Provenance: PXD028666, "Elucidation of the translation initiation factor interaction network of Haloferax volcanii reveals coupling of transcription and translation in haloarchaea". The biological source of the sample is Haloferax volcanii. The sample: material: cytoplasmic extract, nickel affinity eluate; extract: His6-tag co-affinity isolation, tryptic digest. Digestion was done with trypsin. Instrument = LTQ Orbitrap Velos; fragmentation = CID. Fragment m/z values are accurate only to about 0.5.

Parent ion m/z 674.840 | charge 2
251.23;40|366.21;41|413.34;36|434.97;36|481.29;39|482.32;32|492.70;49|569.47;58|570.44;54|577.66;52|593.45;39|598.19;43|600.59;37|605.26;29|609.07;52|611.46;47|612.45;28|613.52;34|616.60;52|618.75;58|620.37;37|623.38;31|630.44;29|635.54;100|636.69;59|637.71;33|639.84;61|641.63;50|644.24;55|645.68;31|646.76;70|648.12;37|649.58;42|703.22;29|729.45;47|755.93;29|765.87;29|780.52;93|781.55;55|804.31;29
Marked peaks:
251.23,b2
366.21,b3
413.34,y3
434.97,y7^2+
481.29,b4
569.47,y4
780.52,b7
781.55,b7 isotope
Peptide matches:
- HIDDAIDRHTR | high
Molecular formula: C55H89N21O19 | Calculated monoisotopic mass: 1347.6644 Da | Share of listed intensity explained: 22% | Bond coverage: 5 of 10 | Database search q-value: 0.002 | Precursor neutral mass: 1347.665 Da